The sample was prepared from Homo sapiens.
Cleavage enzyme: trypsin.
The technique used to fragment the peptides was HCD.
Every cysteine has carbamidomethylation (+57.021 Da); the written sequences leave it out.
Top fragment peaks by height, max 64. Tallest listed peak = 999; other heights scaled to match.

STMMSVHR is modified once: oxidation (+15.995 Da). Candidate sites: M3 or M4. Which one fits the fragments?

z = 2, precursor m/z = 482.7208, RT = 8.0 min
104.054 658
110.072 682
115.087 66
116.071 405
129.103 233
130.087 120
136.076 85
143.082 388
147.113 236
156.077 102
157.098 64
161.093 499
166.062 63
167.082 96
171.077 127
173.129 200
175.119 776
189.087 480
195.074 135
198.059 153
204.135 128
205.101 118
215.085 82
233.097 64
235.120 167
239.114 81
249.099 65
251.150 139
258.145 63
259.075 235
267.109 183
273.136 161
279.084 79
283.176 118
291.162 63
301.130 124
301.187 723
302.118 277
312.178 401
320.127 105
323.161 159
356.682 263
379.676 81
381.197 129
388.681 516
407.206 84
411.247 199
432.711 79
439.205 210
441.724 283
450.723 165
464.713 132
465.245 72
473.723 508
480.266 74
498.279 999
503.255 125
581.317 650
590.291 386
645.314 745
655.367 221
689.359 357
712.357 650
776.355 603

The modification must be on M4, not on M3, to fit b3 at 320.127, y5²⁺ at 323.161 and y5 at 645.314. STMM[Oxidation]SVHR, modified at M4.

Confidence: near certain
Ion assignments:
104.054,imm(M)
110.072,imm(H)
161.093,a2
171.077,b2-H2O
175.119,y1
189.087,b2
205.101,int. TM-CO
215.085,int. TM-H2O
233.097,int. TM
279.084,int. MM[Oxidation]
291.162,y5-CH4SO²⁺
302.118,b3-H2O
312.178,y2
320.127,b3
323.161,y5²⁺
356.682,y6-CH4SO²⁺
379.676,y6-H2O²⁺
388.681,y6²⁺
407.206,y7-CH4SO²⁺
411.247,y3
439.205,y7²⁺
450.723,precursor-CH4SO²⁺
480.266,y4-H2O
498.279,y4
581.317,y5-CH4SO
645.314,y5
712.357,y6-CH4SO
776.355,y6